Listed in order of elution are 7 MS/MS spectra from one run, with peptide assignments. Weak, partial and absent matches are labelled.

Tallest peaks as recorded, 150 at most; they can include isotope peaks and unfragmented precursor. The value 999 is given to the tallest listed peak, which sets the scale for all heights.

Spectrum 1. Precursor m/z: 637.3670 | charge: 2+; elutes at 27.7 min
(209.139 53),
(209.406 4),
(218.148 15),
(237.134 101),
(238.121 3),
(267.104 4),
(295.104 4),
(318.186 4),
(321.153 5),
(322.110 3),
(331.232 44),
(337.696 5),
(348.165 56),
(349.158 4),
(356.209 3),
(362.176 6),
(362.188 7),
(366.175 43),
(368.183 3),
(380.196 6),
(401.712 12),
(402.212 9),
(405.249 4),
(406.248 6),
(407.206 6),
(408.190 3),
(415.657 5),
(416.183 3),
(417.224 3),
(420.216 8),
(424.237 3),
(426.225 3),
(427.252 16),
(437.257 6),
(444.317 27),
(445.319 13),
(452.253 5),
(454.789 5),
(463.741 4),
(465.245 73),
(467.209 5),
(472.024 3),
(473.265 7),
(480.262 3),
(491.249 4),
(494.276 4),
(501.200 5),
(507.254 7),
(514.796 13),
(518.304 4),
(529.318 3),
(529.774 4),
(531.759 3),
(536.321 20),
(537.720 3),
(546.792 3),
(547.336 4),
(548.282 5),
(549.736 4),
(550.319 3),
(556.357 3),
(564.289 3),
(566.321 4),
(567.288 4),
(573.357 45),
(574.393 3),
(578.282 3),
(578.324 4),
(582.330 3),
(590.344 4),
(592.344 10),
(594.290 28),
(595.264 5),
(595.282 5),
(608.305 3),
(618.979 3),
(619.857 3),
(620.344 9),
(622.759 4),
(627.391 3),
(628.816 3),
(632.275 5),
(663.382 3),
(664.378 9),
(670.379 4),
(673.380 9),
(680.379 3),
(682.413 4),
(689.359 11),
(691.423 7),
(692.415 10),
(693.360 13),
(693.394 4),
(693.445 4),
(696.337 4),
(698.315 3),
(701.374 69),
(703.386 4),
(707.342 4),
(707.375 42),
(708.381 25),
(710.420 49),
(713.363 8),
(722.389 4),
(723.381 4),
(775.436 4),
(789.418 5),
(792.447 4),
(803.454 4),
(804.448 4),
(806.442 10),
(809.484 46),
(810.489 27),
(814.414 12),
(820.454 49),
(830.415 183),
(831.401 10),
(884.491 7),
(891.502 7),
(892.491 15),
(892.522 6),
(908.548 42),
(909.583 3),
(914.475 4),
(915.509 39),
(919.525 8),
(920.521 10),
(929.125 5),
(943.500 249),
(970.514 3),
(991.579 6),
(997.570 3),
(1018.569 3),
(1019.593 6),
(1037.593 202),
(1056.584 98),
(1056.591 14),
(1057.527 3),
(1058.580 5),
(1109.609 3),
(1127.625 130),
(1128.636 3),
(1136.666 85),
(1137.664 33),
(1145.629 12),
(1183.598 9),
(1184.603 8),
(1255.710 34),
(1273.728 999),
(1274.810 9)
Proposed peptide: HVEVVHELLAK
Match confidence: very high
Alternatives: nothing close
Mass error: +0.3 ppm; Protein: Glutamate--tRNA ligase (gltX, Q9A721); Species: Caulobacter vibrioides; Observed mass: 1272.719 Da; Residues whose order the peaks leave open: none
Peak assignments:
precursor	1273.728
b8	943.500
y9	1037.593
b7	830.415
b10	1127.625
b2	237.134
b9	1056.584
y10	1136.666
b4	465.245
b6	701.374
b3-H2O	348.165
a2	209.139
y6	710.420
y7	809.484
y5	573.357
y3	331.232
b3	366.175
y8	908.548
y10 13C	1137.664
y4	444.317
y7 13C	810.489
internal-VEVV	427.252
y2	218.148
y4 13C	445.319
y6-H2O	692.415
a6	673.380
y9-H2O	1019.593
y8^2+	454.789
y7^2+	405.249
y7-NH3	792.447
y6-NH3	693.394
b10 13C	1128.636
b10-H2O	1109.609

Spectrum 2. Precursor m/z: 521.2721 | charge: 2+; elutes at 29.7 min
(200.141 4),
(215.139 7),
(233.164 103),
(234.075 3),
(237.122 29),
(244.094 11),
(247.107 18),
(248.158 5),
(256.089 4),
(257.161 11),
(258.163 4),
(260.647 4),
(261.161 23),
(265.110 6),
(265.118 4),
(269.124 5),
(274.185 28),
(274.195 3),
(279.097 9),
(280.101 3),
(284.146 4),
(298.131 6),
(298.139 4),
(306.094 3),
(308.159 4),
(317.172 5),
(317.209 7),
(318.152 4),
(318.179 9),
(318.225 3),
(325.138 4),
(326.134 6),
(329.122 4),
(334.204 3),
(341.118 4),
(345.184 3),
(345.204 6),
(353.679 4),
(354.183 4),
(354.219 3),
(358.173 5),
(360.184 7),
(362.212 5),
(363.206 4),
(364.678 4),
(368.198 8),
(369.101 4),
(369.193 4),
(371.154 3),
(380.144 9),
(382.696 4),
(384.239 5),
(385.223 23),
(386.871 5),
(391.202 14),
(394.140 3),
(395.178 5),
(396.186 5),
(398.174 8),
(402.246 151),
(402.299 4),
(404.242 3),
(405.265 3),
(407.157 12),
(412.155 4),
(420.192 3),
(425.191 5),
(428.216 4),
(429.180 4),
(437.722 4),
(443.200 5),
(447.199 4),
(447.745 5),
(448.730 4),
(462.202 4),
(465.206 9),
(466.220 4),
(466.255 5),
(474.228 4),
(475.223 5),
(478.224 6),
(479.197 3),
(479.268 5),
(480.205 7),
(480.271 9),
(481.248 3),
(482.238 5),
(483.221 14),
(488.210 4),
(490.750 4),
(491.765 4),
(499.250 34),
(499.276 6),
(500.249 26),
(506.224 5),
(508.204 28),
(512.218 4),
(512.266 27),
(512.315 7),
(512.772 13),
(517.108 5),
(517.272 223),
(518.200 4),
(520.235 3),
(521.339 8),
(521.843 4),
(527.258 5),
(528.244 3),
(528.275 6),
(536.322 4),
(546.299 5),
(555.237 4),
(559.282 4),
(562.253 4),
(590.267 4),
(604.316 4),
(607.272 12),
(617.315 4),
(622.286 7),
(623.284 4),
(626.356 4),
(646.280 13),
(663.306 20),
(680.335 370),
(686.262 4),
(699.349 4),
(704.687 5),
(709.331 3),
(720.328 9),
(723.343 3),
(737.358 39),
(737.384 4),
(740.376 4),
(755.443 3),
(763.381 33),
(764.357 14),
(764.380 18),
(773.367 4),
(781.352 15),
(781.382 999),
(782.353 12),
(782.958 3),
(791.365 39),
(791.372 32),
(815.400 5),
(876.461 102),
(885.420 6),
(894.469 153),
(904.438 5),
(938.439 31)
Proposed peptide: FLTYDQVR
Match confidence: very high
Alternatives: nothing close
Mass error: +0.5 ppm; Protein: Parvulin-like PPIase (CCNA_03163, A0A0H3CAX1); Species: Caulobacter vibrioides; Observed mass: 1040.530 Da; Residues whose order the peaks leave open: V7-R8
Peak assignments:
y6	781.382
y5	680.335
y4	517.272
y7	894.469
y3	402.246
a2	233.164
y7-H2O	876.461
internal-TY-CO	237.122
y2	274.185
internal-TYDQ	508.204
precursor-H2O^2+	512.266
b2	261.161
y3-NH3	385.223
y5-NH3	663.306
internal-TY-H2O	247.107
y6-NH3	764.357
precursor-H2O^2+ 13C	512.772
internal-YDQ	407.157
internal-DQ	244.094
y2-NH3	257.161
internal-YD	279.097
internal-TYD	380.144
internal-LT	215.139
b5-H2O	622.286
internal-YDQV	506.224
y2-NH3 13C	258.163
b5-H2O 13C	623.284
internal-TY	265.118
internal-YD 13C	280.101

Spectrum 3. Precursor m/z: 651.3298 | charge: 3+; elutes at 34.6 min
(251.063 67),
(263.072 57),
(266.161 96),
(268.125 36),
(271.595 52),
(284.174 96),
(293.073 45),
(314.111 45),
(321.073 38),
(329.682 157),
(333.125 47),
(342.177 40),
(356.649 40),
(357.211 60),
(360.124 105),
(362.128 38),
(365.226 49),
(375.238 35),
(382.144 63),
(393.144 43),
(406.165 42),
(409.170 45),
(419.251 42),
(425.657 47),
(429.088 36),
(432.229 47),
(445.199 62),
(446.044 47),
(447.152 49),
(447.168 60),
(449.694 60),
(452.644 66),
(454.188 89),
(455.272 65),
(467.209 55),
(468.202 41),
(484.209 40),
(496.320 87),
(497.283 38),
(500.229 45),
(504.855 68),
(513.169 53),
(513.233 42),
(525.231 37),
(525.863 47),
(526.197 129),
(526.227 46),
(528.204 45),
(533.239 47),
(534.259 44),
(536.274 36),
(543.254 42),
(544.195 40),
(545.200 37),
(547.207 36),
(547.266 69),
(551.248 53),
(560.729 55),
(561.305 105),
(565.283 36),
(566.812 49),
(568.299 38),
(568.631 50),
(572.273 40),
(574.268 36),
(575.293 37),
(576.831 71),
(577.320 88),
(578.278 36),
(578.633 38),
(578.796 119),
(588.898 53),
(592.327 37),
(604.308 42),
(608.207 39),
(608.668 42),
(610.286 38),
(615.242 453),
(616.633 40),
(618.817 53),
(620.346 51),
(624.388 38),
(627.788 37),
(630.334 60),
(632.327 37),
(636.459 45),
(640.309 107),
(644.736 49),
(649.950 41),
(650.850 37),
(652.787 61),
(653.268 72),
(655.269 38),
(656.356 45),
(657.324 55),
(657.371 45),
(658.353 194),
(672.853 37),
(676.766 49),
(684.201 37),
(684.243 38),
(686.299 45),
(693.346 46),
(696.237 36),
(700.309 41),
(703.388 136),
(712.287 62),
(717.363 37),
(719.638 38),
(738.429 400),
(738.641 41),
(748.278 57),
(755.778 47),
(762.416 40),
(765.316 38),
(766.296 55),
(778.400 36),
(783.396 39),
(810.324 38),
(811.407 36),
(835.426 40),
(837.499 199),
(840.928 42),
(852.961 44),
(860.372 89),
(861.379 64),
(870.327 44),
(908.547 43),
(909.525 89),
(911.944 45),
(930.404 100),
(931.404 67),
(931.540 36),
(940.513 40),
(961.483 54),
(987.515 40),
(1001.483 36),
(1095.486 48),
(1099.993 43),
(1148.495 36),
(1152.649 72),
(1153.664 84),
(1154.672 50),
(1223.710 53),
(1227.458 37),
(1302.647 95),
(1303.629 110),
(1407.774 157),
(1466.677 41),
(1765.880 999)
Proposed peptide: ANPDM[+15.9949]PSAPFAVNQIVHK
Match confidence: very high
Alternatives: nothing close
Mass error: +2.8 ppm; Protein: Nitropropane dioxygenase/trans-enoyl-CoA reductase family protein (CCNA_02457, A0A0H3CC55); Species: Caulobacter vibrioides; Observed mass: 1950.968 Da; Residues whose order the peaks leave open: A1-P3, D4-M5, P6-S7, P9-F10, I15-V16, H17-K18
Peak assignments:
y6	738.429
y7	837.499
y13	1407.774
y2-H2O	266.161
y2	284.174
y4	496.320
y10	1152.649
y10^2+	576.831
y11	1223.710
y8	908.547
y7^2+	419.251
y15^2+	835.426
y5	624.388

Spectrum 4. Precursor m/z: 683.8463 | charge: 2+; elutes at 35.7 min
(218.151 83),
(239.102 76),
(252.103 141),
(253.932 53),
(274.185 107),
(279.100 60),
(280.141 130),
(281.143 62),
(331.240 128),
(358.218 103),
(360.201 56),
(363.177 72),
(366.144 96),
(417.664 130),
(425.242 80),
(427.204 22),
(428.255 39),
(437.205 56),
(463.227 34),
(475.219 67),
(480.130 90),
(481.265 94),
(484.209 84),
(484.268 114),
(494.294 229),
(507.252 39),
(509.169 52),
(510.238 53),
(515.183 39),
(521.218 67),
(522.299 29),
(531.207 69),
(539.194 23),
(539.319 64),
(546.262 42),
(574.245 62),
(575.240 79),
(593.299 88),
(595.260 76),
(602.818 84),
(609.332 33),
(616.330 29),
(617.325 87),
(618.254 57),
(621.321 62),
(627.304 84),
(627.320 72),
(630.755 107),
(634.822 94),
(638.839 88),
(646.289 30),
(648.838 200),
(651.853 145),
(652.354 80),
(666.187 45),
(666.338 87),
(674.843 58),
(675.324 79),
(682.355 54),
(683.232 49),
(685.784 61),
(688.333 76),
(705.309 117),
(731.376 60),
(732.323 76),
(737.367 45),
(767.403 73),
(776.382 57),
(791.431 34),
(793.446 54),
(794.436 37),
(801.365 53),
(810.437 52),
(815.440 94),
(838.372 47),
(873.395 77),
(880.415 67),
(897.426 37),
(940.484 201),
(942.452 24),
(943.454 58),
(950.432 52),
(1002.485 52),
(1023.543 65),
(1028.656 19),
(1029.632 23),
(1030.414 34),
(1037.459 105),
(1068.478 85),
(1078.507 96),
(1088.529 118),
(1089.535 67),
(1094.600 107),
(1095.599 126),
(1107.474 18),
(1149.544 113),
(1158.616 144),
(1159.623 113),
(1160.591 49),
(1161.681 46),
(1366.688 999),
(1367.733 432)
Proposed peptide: AHAFM[+15.9949]ALDYLAK
Match confidence: very high
Alternatives: nothing close
Mass error: +2.1 ppm; Protein: N-acyl-L-amino acid amidohydrolase (CCNA_02540, A0A0H3C9C6); Species: Caulobacter vibrioides; Observed mass: 1365.678 Da; Residues whose order the peaks leave open: A1-A3, A6-L7, A11-K12
Peak assignments:
precursor	1366.688
y4	494.294
y8	940.484
precursor-CH4SO^2+	651.853
b3	280.141
y3	331.240
b10	1149.544
y2	218.151
precursor-CH4SO^2+ 13C	652.354
precursor-NH3^2+	675.324
b8	873.395
b5	574.245
precursor-H2O^2+	674.843
b8^2+	437.205
y7	793.446
y5	609.332
b4	427.204

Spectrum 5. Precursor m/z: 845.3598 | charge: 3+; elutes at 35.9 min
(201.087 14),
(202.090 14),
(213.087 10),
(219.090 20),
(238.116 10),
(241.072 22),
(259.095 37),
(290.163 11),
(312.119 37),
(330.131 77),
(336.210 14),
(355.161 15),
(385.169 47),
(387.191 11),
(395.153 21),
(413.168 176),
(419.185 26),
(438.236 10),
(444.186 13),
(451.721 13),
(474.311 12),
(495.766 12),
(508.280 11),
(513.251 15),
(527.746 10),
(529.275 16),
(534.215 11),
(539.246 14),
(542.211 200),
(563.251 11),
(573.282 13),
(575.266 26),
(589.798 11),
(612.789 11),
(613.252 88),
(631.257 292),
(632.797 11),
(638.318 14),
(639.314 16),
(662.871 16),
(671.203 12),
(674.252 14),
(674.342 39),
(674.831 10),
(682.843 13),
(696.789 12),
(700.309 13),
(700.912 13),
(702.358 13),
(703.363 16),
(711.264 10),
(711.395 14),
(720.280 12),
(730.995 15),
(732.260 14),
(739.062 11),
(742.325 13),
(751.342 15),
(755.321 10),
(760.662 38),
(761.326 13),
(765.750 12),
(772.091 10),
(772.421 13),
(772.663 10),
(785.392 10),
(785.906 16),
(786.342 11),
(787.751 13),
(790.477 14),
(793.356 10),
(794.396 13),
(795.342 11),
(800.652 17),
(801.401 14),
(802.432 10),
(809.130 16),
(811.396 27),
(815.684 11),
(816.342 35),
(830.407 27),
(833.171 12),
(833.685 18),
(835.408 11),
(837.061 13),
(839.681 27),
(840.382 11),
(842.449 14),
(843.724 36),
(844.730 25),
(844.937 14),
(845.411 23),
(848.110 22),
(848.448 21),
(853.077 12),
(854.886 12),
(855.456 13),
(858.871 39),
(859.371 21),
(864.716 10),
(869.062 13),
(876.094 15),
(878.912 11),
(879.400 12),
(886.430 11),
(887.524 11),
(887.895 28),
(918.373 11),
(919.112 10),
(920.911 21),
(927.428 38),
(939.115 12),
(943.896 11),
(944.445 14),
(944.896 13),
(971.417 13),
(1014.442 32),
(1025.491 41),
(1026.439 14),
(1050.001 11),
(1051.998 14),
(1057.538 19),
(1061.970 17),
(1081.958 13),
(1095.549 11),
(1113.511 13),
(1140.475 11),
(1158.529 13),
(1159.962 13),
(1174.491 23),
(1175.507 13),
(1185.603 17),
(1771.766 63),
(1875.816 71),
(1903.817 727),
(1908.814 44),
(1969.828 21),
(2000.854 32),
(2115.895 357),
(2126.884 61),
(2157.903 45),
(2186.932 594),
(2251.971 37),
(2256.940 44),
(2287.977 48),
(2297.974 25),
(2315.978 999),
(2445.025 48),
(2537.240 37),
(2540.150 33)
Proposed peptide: STTGEVVHVDAGFHM[+15.9949]MGMPDAEEA
Match confidence: low
Alternatives: STTGEVVHVDAGFHMM[+15.9949]GMPDAEEA, low; STTGEVVHVDAGFHMMGM[+15.9949]PDAEEA, very low
Positional isomers that this scan does not fully resolve.
Protein: Enoyl-[acyl-carrier-protein] reductase [NADH] (fabI, A0A0H3CEH0); Species: Caulobacter vibrioides; Observed mass: 2533.058 Da
Peak assignments for the first candidate:
b22	2315.978
b18	1903.817
b21	2186.932
b20	2115.895
y6	631.257
internal-PDAEE	542.211
internal-PDAE	413.168
y6-H2O	613.252
y3-H2O	330.131
a18	1875.816
a22	2287.977
b23	2445.025
b10	1025.491
b7	674.342
internal-EE	259.095
b22-CH4SO	2251.971
b19	2000.854
b8	811.396
precursor-NH3^3+	839.681
y4	419.185
b6	575.266
b22-H2O	2297.974
b10^2+	513.251
y2-H2O	201.087
internal-PD	213.087
Probably co-isolated: KNFDGLEVDGTVAQINQDGQLNR [z=3] - y6 702.358, y7 830.407, y9 1057.538, y10 1185.603

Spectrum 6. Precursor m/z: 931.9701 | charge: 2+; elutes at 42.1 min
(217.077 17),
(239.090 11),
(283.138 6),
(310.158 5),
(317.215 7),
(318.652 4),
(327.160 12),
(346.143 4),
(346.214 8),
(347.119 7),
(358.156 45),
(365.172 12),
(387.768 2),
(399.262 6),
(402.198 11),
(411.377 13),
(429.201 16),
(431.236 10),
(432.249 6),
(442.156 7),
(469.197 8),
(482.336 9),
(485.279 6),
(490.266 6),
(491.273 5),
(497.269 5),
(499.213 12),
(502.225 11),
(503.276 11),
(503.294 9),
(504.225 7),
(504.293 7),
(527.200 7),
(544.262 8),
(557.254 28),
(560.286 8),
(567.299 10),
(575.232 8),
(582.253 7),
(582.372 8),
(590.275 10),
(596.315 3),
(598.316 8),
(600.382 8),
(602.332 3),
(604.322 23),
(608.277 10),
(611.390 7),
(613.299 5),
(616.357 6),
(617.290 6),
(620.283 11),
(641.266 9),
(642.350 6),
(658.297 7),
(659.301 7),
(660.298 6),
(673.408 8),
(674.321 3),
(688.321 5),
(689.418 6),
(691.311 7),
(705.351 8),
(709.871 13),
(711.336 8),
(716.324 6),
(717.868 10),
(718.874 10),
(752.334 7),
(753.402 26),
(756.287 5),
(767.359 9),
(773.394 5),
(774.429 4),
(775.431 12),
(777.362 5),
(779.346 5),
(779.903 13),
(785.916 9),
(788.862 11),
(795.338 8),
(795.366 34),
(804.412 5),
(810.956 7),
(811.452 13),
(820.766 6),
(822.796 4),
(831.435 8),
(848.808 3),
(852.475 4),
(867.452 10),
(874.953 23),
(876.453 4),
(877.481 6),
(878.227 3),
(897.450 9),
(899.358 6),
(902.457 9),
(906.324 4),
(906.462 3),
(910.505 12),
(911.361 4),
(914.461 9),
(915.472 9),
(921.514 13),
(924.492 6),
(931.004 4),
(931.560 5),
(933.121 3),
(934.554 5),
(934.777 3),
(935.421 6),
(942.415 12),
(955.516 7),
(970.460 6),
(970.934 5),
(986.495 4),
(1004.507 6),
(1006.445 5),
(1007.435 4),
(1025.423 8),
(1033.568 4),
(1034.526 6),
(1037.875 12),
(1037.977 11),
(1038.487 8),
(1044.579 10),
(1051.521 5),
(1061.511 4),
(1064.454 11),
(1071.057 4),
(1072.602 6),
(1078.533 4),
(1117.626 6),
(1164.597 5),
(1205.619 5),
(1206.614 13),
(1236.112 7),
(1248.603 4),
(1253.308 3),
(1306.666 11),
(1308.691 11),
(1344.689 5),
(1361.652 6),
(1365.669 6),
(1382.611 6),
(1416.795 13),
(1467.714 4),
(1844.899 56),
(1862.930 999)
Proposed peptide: DEIAQTHFFSAIADGLK
Match confidence: high
Alternatives: nothing close
Mass error: +2.5 ppm; Protein: Parvulin-like PPIase (CCNA_01971, A0A0H3C975); Species: Caulobacter vibrioides; Observed mass: 1861.926 Da; Residues whose order the peaks leave open: D1-I3, S10-A11, G15-K17
Peak assignments:
b3	358.156
b7	795.366
b5	557.254
y14^2+	753.402
a2	217.077
b4	429.201
y9	921.514
b8	942.415
y12	1306.666
y5	503.276
y13^2+	717.868
b6-NH3	641.266
a7	767.359
y3	317.215
b6	658.297
y4	432.249
y6	616.357
b7-H2O	777.362
y10-NH3	1051.521
y11	1205.619
y8	774.429

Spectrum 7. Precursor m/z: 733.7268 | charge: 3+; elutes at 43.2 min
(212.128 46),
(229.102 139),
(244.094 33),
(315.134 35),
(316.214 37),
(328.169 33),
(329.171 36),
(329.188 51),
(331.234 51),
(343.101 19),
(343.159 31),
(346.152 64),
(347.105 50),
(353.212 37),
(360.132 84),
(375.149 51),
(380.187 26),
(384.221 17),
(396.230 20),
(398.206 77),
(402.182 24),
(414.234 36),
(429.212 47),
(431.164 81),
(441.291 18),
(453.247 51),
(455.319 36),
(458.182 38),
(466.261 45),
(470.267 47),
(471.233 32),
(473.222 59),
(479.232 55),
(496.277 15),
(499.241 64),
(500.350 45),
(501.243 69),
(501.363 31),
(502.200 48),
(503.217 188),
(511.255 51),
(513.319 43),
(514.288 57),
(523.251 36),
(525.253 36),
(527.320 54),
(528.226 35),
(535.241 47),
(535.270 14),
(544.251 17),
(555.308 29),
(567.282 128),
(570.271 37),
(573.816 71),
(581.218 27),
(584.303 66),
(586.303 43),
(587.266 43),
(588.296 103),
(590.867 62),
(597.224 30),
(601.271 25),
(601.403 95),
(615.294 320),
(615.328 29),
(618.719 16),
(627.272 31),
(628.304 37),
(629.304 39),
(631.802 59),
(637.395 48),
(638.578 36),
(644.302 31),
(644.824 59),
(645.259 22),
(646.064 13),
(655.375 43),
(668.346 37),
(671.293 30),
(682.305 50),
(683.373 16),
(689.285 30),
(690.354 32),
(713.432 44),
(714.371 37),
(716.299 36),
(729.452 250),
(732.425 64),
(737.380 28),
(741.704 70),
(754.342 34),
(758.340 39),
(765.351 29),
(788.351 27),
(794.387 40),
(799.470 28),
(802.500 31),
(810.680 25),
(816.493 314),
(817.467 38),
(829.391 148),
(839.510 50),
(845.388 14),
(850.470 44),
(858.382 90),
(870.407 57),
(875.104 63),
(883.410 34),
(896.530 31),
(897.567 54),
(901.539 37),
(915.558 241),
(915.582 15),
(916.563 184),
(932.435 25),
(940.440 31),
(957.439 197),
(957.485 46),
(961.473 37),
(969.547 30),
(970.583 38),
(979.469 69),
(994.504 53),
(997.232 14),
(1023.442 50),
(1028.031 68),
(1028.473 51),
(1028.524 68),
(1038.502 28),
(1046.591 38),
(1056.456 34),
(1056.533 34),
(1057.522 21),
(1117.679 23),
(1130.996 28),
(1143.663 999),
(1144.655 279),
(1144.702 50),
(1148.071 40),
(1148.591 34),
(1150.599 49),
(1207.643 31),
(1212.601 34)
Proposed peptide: AAC[+57.0215]AQIVDAGVPMVSQTVLLR
Match confidence: very high
Alternatives: nothing close
Mass error: +1.6 ppm; Protein: Lysine 2,3-aminomutase (CCNA_00753, A0A0H3C4I7); Species: Caulobacter vibrioides; Observed mass: 2198.159 Da; Residues whose order the peaks leave open: A1-Q5, A9-G10, V18-R21
Peak assignments:
y10	1143.663
b6	615.294
y7	816.493
y6	729.452
y8	915.558
b10	957.439
y8 13C	916.563
b8	829.391
y5	601.403
internal-C[+57.0215]AQ	360.132
a11	1028.524
y8-H2O	897.567
b5	502.200
y4	500.350
y9	1046.591
b7	714.371
b9-NH3	883.410
b11	1056.533
internal-DAG	244.094
internal-VPM	328.169
internal-VDAG	343.159
internal-PMVSQT	644.302
y7-NH3	799.470
b11-H2O	1038.502

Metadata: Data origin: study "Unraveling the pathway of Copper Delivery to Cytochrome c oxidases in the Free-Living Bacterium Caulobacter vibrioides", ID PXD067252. The sample analysed here came from Caulobacter vibrioides NA1000. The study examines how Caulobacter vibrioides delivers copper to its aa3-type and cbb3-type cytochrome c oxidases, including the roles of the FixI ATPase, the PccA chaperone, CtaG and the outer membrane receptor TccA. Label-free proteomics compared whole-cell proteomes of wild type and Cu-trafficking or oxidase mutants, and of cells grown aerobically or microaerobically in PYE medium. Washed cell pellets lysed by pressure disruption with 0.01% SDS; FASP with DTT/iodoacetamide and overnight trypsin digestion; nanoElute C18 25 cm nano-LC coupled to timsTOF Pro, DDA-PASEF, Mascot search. Sample details: strain: NA1000; material: whole cells. Digestion: trypsin. Spectrometer: timsTOF Pro.